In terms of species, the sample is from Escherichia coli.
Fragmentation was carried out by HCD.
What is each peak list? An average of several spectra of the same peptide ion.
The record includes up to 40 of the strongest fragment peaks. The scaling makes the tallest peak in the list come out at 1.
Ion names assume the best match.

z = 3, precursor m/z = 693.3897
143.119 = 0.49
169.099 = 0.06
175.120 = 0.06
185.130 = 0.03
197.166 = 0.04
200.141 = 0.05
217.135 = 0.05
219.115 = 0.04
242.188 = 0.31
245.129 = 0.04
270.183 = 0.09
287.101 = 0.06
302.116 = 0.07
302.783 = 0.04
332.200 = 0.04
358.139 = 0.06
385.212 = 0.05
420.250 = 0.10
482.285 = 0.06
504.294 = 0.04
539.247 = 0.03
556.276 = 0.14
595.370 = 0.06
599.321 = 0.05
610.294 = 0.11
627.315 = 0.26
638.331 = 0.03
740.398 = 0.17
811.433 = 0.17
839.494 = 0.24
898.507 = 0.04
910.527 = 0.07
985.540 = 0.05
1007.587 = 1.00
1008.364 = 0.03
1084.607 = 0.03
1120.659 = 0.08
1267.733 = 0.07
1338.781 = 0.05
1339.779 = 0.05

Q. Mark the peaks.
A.
175.120	y1
482.285	y4
595.370	y5
839.494	y7
420.250	y7^2
910.527	y8
1007.587	y9
504.294	y9^2
1120.659	y10
1267.733	y11
1338.781	y12
270.183	b2
385.212	b3
556.276	b5
627.315	b6
740.398	b7
811.433	b8
539.247	b5-NH3
610.294	b6-NH3
143.119	a1
242.188	a2
599.321	a6
169.099	internal PA
185.130	internal AI
217.135	internal PF-CO
219.115	internal AF
245.129	internal PF
287.101	internal DNG
332.200	internal IAF
358.139	internal DNGA
1339.779	y12 isotope

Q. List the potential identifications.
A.
1. [Carbamidomethyl]-LVDNGAIAFIPAPFLHAVR (confidence 0.99)

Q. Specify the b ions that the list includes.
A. b2, b3, b5, b6, b7 and b8.

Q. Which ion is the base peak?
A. Assignment for m/z 1007.587: y9, i.e. the last 9 residues (PAPFLHAVR), charge 1+.

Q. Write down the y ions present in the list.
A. y1, y4, y5, y7, y8, y9, y10, y11 and y12.

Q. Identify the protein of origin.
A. Exoribonuclease 2 (rnb, P30850), residues 580 to 598.